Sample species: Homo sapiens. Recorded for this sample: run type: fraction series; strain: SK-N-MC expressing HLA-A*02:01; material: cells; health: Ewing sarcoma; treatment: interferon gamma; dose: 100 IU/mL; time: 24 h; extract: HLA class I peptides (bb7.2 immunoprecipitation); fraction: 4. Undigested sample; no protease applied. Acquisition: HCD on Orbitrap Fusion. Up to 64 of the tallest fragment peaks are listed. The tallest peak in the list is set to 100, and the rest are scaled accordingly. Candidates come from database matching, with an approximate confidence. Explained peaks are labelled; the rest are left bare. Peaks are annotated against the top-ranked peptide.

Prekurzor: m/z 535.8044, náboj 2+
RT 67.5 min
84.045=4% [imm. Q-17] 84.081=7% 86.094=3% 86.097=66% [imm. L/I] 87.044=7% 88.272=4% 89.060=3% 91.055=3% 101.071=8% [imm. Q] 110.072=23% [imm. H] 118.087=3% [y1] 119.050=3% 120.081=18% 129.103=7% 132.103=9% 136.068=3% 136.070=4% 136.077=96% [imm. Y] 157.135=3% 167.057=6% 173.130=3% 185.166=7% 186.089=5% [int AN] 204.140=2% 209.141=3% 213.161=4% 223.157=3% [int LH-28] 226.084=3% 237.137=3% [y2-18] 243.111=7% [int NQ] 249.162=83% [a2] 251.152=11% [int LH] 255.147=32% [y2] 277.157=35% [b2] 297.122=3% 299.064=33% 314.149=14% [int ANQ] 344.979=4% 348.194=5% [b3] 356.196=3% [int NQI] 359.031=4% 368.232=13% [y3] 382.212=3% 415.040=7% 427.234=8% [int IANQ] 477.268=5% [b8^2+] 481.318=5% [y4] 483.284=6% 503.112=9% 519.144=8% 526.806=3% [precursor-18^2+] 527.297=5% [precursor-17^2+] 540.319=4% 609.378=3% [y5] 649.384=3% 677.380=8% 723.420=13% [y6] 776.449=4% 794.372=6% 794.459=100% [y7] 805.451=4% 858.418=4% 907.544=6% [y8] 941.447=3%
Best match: YIANQILHV (firm, 99%)
Modifications: none; Precursor error: +2.1 ppm